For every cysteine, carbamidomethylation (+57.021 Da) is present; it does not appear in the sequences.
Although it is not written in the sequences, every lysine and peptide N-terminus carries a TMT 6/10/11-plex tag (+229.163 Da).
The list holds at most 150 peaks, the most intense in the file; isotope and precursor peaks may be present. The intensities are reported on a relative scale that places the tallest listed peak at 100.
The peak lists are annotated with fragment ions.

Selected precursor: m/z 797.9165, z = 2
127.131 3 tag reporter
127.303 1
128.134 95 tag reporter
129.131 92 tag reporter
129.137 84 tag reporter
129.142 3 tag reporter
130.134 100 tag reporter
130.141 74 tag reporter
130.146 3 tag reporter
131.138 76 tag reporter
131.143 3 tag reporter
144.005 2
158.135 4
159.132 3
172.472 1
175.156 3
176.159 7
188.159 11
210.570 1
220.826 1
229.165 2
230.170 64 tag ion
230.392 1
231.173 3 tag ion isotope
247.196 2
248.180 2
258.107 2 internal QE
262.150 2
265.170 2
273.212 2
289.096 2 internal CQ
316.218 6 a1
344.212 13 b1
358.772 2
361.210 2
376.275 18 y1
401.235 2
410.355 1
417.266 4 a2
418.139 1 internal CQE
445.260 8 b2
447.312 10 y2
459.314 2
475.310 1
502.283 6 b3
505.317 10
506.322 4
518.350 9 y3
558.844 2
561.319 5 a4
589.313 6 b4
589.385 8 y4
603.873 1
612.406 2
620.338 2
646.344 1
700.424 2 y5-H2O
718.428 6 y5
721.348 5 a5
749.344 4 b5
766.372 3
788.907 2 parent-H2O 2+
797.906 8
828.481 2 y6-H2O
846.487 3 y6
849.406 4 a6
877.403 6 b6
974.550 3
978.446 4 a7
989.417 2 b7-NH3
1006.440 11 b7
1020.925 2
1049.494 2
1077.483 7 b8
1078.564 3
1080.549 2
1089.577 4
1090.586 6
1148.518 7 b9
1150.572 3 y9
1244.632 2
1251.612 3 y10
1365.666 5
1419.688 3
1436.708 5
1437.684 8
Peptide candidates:
* NTGSCQEAAAK	99%
Chemical formula: C59[13C]8H113N17[15N]2O23S
Calculated monoisotopic mass: 1593.8187 Da
Precursor mass error: -0.1 ppm
Matched intensity: 85%
Source protein: Serine palmitoyltransferase 2 (SPTLC2, O15270)
Location: 184-194
Precursor neutral mass: 1593.818 Da
Order not fixed by the main ion series: none

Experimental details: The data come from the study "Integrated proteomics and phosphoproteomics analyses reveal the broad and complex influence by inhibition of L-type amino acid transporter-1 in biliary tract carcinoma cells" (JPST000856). Organism of origin: Homo sapiens. Experimental condition: strain: KKU-213; material: biliary tract cancer cells; extract: whole proteome. For digestion, trypsin was used. MS used: Q Exactive.